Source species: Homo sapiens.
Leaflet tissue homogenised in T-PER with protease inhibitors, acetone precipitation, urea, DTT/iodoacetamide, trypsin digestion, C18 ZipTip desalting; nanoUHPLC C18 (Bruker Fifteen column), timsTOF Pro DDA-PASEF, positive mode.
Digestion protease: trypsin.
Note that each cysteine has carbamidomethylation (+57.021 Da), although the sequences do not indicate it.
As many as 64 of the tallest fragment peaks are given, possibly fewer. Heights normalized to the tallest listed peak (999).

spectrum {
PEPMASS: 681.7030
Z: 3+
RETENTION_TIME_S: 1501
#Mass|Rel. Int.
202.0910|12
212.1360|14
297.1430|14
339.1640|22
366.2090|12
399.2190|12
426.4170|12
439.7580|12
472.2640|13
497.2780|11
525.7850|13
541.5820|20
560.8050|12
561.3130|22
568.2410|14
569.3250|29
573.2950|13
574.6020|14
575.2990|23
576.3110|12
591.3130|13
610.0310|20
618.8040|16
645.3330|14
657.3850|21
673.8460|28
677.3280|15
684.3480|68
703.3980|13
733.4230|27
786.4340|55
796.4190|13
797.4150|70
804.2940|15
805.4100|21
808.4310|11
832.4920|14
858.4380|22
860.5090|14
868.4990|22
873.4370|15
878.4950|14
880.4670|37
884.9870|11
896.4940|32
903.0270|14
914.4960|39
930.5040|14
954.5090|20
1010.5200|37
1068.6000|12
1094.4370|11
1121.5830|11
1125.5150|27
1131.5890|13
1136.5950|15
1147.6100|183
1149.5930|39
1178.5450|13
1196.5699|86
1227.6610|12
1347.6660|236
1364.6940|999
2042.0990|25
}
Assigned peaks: 1147.6100 [y10] | 797.4150 [b7] | 684.3480 [b6] | 786.4340 [y14^2+] | 896.4940 [b8] | 733.4230 [b7-CH4SO] | 868.4990 [a8] | 878.4950 [y7] | 832.4920 [b8-CH4SO] | 860.5090 [y7-H2O] | 472.2640 [b4] | 525.7850 [b10^2+] | 399.2190 [b7^2+] | 439.7580 [y7^2+] | 497.2780 [b9^2+]
Putative peptide: M(ox)KPVPDLVPGN(deam)FKSQLQK, uncertain; else MKP(ox)VPDLVPGN(deam)FKSQLQK, outside chance